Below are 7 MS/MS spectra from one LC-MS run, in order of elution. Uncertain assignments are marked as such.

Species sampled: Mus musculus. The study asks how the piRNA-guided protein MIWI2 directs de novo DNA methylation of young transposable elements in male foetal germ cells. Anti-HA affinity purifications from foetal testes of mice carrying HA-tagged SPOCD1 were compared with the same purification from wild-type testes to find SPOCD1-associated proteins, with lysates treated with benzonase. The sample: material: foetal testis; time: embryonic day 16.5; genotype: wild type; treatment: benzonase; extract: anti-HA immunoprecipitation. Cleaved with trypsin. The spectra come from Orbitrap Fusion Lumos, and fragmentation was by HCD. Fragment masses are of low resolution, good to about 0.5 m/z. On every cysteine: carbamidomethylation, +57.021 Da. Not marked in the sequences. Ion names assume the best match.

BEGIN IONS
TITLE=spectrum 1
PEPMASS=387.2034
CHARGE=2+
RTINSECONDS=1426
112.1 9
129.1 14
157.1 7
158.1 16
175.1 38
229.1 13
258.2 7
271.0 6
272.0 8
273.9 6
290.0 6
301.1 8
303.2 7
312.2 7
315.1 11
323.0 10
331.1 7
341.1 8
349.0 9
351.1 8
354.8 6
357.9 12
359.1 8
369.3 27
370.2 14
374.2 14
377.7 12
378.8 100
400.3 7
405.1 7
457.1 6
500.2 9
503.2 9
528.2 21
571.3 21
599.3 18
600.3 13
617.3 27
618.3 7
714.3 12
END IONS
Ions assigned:
y1 175.1
y4 374.2
y5 503.2
y6 617.3
b2 271.0
b3 400.3
b4 457.1
b5 528.2
b6 599.3
y1-H2O 157.1
y1-NH3 158.1
a1 129.1
a5 500.2
a6 571.3
y2-NH3 or b4²⁺ 229.1
y6 13C 618.3
Call: RNEGAAR 99%
Modifications: none
Bond coverage: 6 of 6
Protein: Eukaryotic translation initiation factor 3 subunit F (Eif3f, Q9DCH4)
Taxon: Mus musculus

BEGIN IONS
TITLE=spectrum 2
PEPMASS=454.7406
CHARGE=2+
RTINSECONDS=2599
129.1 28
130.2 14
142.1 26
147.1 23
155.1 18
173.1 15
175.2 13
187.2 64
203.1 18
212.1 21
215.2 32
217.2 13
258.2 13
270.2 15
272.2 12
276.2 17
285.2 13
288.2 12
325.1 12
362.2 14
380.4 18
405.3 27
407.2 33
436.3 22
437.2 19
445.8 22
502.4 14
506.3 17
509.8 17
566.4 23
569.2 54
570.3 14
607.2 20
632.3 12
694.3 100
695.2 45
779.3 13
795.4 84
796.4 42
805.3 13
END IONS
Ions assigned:
y1 147.1
y2 276.2
y3 407.2
y4 506.3
y5 607.2
y6 694.3
y7 795.4
b2 215.2
b5 502.4
y1-H2O 129.1
y2-H2O 258.2
a2 187.2
parent-H2O²⁺ 445.8
y6 13C 695.2
y7 13C 796.4
Call: LTSTVMEK 99%
Modifications: none
Bond coverage: 7 of 7
Protein: Cell division cycle protein 16 homolog (Cdc16, Q8R349)
Taxon: Mus musculus

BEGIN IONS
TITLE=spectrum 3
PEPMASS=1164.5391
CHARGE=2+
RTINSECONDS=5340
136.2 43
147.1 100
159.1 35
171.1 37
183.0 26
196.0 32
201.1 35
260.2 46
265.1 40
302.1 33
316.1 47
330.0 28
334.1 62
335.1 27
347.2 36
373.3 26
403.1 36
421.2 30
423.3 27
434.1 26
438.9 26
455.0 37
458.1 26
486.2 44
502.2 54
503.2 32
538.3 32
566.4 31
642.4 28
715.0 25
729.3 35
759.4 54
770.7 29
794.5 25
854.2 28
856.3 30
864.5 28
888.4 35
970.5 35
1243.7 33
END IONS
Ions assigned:
y1 147.1
y2 260.2
y4 502.2
y7 759.4
y8 888.4
y12 1243.7
b2 265.1
b5 566.4
b9 970.5
b3-H2O 334.1
b4-NH3 434.1
a4 423.3
Call: YTSVDTSSEDPGNSESGILELK 90%
Modifications: none
Bond coverage: 9 of 21
Protein: Cytoplasmic dynein 2 heavy chain 1 (Dync2h1, Q45VK7)
Taxon: Mus musculus

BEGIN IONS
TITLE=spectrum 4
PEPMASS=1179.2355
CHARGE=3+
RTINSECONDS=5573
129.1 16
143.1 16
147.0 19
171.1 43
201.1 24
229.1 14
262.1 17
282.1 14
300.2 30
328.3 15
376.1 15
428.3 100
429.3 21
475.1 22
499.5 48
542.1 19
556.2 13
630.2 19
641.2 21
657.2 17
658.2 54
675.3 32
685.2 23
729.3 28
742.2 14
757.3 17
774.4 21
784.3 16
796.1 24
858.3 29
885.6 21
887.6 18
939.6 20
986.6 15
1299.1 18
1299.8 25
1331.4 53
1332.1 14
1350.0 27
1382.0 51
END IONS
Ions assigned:
y1 147.0
y4 428.3
y5 499.5
y7 729.3
y15²⁺ 796.1
y18²⁺ 939.6
y25²⁺ 1331.4
y26²⁺ 1382.0
b2 171.1
b3 300.2
b6 675.3
b7 774.4
y1-H2O 129.1
y2-NH3 201.1
b3-H2O 282.1
b6-H2O 657.2
b6-NH3 658.2
b7-NH3 757.3
a2 143.1
b8-NH3 or y8 858.3
y4 13C 429.3
Call: VAEFNNVTPLSEEEVTSVKDM[+15.9949]SPSAETEAPLAK 90%
Modifications: oxidation on M21
Bond coverage: 11 of 32
Protein: Microtubule-associated protein 4 (Map4, P27546)
Taxon: Mus musculus

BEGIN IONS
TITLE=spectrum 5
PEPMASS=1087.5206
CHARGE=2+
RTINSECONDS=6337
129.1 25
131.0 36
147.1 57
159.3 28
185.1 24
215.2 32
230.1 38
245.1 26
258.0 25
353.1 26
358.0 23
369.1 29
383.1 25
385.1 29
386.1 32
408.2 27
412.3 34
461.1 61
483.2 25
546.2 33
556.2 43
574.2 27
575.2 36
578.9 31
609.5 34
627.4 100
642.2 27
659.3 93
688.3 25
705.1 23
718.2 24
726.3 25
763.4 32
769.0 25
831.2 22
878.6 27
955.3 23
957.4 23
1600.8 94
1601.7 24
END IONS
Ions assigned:
y7 659.3
y16 1600.8
b3 230.1
b5 461.1
b6 574.2
y2-NH3 215.2
b6-H2O 556.2
a2 131.0
a6 546.2
y16 13C 1601.7
Call: TGAACLPFYSAAGTFPSGVSGR 60%

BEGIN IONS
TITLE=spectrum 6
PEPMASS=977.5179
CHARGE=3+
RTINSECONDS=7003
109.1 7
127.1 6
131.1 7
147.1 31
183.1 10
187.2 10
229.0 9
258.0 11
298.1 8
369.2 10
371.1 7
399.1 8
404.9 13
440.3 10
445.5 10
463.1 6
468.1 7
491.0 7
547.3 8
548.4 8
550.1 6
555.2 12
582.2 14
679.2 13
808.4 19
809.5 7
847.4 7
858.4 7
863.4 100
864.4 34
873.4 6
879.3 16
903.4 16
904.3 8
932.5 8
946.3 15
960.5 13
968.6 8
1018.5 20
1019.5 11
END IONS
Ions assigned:
y3 369.2
y4 440.3
y6 582.2
y8 808.4
y8²⁺ 404.9
y10 1018.5
b8 679.2
b10 847.4
b11 960.5
y9-H2O 903.4
a11 932.5
y8 13C 809.5
y9-H2O 13C 904.3
y10 13C 1019.5
Call: GAVEGPPAPALPCPISPTLSPLPEAAAPPR 90%
Modifications: only the fixed ones
Bond coverage: 8 of 29
Protein: Unconventional myosin-IXb (Myo9b, Q9QY06)
Taxon: Mus musculus

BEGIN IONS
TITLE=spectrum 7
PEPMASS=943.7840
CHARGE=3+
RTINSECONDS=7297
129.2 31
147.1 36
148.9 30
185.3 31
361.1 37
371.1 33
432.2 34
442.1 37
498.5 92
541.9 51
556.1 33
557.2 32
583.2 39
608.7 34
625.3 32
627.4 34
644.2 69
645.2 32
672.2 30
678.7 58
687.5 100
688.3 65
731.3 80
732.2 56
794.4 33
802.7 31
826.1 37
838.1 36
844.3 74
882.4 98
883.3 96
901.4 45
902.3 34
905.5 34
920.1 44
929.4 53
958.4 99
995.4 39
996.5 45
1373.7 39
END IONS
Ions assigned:
y3 361.1
y6 644.2
y7 731.3
y8 844.3
y9 901.4
y10 958.4
y14 1373.7
y14²⁺ 687.5
y16²⁺ 794.4
b6 625.3
b9 882.4
b10 995.4
y6 13C 645.2
Call: SPLDPDSGLLSCTLPNGFGGLSGPEGER 90%
Modifications: only the fixed ones
Bond coverage: 11 of 27
Protein: Sentrin-specific protease 3 (Senp3, Q9EP97)
Taxon: Mus musculus